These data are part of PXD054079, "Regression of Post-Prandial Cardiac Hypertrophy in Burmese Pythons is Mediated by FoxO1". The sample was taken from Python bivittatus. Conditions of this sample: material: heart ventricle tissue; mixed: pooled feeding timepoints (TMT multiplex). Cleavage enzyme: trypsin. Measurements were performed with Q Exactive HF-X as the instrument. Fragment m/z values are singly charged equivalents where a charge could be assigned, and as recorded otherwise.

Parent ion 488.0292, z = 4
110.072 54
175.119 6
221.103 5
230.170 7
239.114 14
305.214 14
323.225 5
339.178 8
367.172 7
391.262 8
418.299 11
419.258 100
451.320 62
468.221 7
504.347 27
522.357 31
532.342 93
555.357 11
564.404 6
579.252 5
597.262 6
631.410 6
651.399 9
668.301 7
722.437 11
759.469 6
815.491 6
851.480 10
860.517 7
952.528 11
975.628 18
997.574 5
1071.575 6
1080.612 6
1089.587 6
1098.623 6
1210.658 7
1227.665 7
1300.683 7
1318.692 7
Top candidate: [TMTpro]-NLVGATHTEAEAK[TMTpro] 99%
Mods: a TMTpro tag on the N-terminus and a TMTpro tag on K13
Calculated monoisotopic mass: 1948.0875 Da
Intensity explained: 83%
Backbone bonds with an ion: 11 of 12
Order taken from the database: G4-A5
Annotation: {"419.258": "b1", "532.342": "b2", "451.320": "y1", "110.072": "imm(H)", "522.357": "y2", "504.347": "a2", "305.214": "cleaved tag", "239.114": "int(TH)", "952.528": "y6", "722.437": "y4", "851.480": "y5", "651.399": "y3", "391.262": "a1", "367.172": "int(GATH)", "1318.692": "y10", "1227.665": "b9", "1300.683": "y10-H2O", "860.517": "b6", "1080.612": "b8-H2O", "1089.587": "y7", "1071.575": "y7-H2O", "1098.623": "b8", "759.469": "b5", "631.410": "b3", "997.574": "b7", "221.103": "int(TH-H2O)"}